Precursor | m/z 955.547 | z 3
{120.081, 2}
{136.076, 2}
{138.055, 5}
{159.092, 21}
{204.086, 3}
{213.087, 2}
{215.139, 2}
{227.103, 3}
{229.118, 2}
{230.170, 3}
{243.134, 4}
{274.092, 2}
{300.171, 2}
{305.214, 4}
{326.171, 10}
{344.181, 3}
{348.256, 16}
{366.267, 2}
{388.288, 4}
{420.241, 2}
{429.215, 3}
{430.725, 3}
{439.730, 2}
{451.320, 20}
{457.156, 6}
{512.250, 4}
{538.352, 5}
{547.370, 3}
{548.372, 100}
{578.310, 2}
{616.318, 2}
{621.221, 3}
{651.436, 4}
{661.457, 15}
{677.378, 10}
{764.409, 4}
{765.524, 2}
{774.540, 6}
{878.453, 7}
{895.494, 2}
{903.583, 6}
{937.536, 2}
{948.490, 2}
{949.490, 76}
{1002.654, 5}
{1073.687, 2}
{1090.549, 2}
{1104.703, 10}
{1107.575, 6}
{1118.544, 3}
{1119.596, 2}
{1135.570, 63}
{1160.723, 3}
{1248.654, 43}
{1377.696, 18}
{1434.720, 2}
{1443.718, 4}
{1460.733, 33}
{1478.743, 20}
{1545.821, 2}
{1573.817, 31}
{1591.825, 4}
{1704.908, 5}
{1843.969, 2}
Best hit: (tmtpro)-DTGVSNAWLETLLSAVELLPK(tmtpro) [secure, 99%]
Formula: C118[13C]14H216N26[15N]4O39
Matched intensity: 83%
Backbone bonds with an ion: 19 of 20
Species: Rattus norvegicus
Neutral mass: 2863.619 Da
Order not shown by the fragments: T2-G3
Peaks accounted for: 548.37 (y2); 949.49 (b7); 1135.57 (b8); 1248.65 (b9); 1460.73 (b11-18); 1573.82 (b12-18); 159.09 (immonium W); 451.32 (y1); 1478.74 (b11); 1377.70 (b10); 661.46 (y3); 326.17 (internal-LET-18); 677.38 (b4); 878.45 (b6); 774.54 (y4); 1107.58 (a8); 903.58 (y5); 1002.65 (y6); 1704.91 (b13); 1591.83 (b12); 764.41 (b5); 305.21 (whole tag); 243.13 (internal-LE); 1118.54 (b8-17); 344.18 (internal-LET); 429.22 (internal-WLE); 1160.72 (y8); 215.14 (internal-TL); 420.24 (b1); 578.31 (b3); 229.12 (internal-VE); 300.17 (internal-WL); 1073.69 (y7)

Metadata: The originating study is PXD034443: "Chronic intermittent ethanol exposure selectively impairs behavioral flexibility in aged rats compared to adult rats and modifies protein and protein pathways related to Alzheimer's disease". The origin of the sample is Rattus norvegicus. Conditions of this sample: material: hippocampus; time: aged (70 weeks old at start); tmt mix: ethanol gavage and water gavage rats; fraction: 18. Enzyme: trypsin. The experiment used Q Exactive HF as its mass spectrometer.